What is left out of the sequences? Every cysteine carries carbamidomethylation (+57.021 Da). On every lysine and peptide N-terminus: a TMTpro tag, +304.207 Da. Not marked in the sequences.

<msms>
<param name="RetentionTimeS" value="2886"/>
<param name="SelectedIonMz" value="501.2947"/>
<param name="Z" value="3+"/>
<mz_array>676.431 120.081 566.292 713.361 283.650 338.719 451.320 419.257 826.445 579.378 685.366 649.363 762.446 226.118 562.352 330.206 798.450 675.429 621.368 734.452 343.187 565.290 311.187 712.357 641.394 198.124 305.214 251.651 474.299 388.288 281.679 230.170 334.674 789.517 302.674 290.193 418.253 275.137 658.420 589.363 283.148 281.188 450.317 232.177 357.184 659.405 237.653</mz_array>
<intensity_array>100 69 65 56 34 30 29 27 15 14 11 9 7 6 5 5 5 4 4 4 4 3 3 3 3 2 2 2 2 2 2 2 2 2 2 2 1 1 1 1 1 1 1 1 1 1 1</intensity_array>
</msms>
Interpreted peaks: [(451.320, "y(1)"), (579.378, "y(2)"), (290.193, "y(2)^2+"), (676.431, "y(3)"), (338.719, "y(3)^2+"), (789.517, "y(4)"), (419.257, "b(1)"), (566.292, "b(2)"), (713.361, "b(3)"), (826.445, "b(4)"), (562.352, "y(2)-17"), (281.679, "y(2)-17^2+"), (658.420, "y(3)-18"), (659.405, "y(3)-17"), (330.206, "y(3)-17^2+"), (649.363, "b(3)-64"), (762.446, "b(4)-64"), (685.366, "a(3)"), (798.450, "a(4)"), (198.124, "int(PQ-28)"), (226.118, "int(PQ)"), (120.081, "imm. F"), (305.214, "tag ion")]
Sequence: NM(+15.99)FLPQK
ID confidence: 0.99
Also possible: none
PTMs: oxidation on M2
Elemental formula: C56[13C]14H114N12[15N]4O17S
Share of listed intensity explained: 85%
Bond coverage: 6 of 6
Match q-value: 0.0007
Protein match: Cullin-5 (Cul5, Q9D5V5)

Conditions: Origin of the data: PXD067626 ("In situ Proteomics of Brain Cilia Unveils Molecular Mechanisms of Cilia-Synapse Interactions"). Material from Mus musculus was analysed. Conditions of this sample: extract: streptavidin-enriched biotinylated proteins; fraction: fraction 11. The proteins were cleaved with trypsin. Fragmentation was carried out by HCD.